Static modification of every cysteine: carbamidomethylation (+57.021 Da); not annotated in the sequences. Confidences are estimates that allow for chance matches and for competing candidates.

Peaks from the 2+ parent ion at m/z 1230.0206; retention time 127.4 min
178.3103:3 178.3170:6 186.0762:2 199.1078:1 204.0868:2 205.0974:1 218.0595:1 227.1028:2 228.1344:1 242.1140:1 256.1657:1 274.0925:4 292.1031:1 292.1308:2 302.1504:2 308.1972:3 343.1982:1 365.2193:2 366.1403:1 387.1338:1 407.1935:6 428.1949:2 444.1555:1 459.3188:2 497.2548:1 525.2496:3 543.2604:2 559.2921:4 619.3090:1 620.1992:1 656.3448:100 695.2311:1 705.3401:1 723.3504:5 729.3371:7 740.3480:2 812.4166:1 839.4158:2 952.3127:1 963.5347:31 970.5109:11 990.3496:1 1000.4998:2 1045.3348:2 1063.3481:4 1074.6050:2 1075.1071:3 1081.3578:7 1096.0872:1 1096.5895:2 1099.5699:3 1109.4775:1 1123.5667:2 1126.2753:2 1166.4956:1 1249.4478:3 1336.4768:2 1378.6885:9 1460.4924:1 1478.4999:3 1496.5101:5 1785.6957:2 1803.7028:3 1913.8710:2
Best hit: SSSDTCGPCEPASCPPLPPLGCL
Conf.: fairly confident, 90%
Modifications: only the fixed ones
Precursor error: -0.3 ppm
Backbone bonds with an ion: 9 of 22
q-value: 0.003
Protein match: Insulin-like growth factor-binding protein 7 (IGFBP7, Q16270)
Location: 27-49
Species: Homo sapiens
Precursor neutral mass: 2458.027 Da
Termini: one end was not made by the enzyme
Residues the ladder does not order: S1-G7, P8-C9, P11-A12, P15-L17, P19-G21, C22-L23
Assignments: 656.3448 (y(6)), 963.5347 (y(9)), 1378.6885 (y(13)), 1081.3578 (b(10)), 1496.5101 (b(14)), 559.2921 (y(5)), 1063.3481 (b(10)-18), 1803.7028 (b(17)), 1478.4999 (b(14)-18), 308.1972 (internal PPL), 1249.4478 (b(12)), 525.2496 (internal PPLGC), 292.1308 (y(2)), 1123.5667 (y(10)), 365.2193 (internal PPLG), 1785.6957 (b(17)-18), 227.1028 (internal EP), 1336.4768 (b(13)), 428.1949 (internal PLGC), 387.1338 (internal PCE), 620.1992 (b(6)-18), 695.2311 (b(7)), 218.0595 (internal CG), 952.3127 (b(9)), 444.1555 (internal GPCE), 199.1078 (internal EP-28)

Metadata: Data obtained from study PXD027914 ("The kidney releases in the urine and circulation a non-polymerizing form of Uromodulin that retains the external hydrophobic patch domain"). Sampled organism(s): Homo sapiens. Sample conditions: method: Orbitrap Fusion Lumos, chymotrypsin digest, EThcD. Protein cleavage by chymotrypsin. Fragmentation was carried out by HCD.